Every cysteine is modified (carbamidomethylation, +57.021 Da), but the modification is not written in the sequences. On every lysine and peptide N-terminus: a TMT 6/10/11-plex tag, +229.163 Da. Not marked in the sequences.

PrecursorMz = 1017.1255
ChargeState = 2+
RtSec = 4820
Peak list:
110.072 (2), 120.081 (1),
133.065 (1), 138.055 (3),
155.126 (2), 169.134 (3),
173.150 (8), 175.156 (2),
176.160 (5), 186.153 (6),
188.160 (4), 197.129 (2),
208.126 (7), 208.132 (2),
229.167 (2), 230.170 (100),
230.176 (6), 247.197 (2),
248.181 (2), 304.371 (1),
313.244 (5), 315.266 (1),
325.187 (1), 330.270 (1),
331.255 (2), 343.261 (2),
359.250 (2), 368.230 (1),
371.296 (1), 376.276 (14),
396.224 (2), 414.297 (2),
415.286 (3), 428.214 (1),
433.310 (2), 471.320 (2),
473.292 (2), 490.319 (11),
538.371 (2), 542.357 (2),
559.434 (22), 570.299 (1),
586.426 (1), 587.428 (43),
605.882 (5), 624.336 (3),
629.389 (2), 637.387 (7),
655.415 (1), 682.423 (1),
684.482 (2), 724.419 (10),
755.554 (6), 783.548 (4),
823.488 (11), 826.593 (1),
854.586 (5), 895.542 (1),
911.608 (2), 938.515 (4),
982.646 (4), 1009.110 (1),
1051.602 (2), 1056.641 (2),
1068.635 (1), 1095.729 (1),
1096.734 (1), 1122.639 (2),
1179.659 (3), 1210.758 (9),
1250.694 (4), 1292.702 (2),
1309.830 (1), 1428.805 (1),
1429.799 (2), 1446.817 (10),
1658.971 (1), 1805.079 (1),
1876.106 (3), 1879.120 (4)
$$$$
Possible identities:
* KPVAGALDVSFNK (very high)
PTMs: only the fixed ones | Chemical formula: C85[13C]12H160N19[15N]3O24 | Calculated mass: 2032.2289 Da | Cleavages seen: 12 of 12 | Protein match: COP9 signalosome complex subunit 8 (COPS8, Q99627) | Location: 166-178 | Taxon: Homo sapiens | Measured neutral mass: 2032.236 Da
Matched peaks: 120.081 imm. F, 169.134 internal PV-28, 197.129 internal PV, 230.170 cleaved tag, 325.187 internal PVAG, 359.250 y1-17, 376.276 y1, 396.224 internal PVAGA, 473.292 y2-17, 490.319 y2, 559.434 a1, 587.428 b1, 605.882 b8^2, 637.387 y3, 655.415 b9^2, 684.482 b2, 724.419 y4, 755.554 a3, 783.548 b3, 823.488 y5, 826.593 a4, 854.586 b4, 911.608 b5, 938.515 y6, 982.646 b6, 1051.602 y7, 1095.729 b7, 1096.734 b7 isotope, 1122.639 y8, 1179.659 y9, 1210.758 b8, 1250.694 y10, 1309.830 b9, 1428.805 y12-18, 1429.799 y12-17, 1446.817 y12

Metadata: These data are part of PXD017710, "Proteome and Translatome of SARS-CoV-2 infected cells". organism=Homo sapiens. Conditions of this sample: run type: fraction series; material: cells; fraction: 7. Protease: trypsin. The mass spectrometer used was Q Exactive HF, with HCD as the fragmentation method.